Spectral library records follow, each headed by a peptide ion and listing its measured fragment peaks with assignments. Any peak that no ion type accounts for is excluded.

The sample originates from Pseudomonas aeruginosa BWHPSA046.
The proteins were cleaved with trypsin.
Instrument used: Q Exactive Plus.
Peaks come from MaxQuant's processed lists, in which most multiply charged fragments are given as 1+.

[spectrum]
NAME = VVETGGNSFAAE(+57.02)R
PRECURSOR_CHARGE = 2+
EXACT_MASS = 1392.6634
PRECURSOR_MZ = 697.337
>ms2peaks
m/z 171.149 I 91.4 = a2
m/z 175.119 I 15.8 = y1
m/z 199.144 I 66.7 = b2
m/z 229.119 I 8.9 = internal-VE
m/z 328.186 I 11.8 = b3
m/z 361.183 I 9.0 = y2
m/z 432.222 I 15.7 = y3
m/z 468.246 I 20.3 = b5-H2O
m/z 503.257 I 28.3 = y4
m/z 650.323 I 22.8 = y5
m/z 737.355 I 31.4 = y6
m/z 851.396 I 15.2 = y7
m/z 908.419 I 30.0 = y8
m/z 965.441 I 82.5 = y9
m/z 1048.470 I 8.9 = y10-H2O
m/z 1066.489 I 100.0 = y10
m/z 1177.520 I 23.9 = y11-H2O
m/z 1195.531 I 97.9 = y11
Reliability: 0.90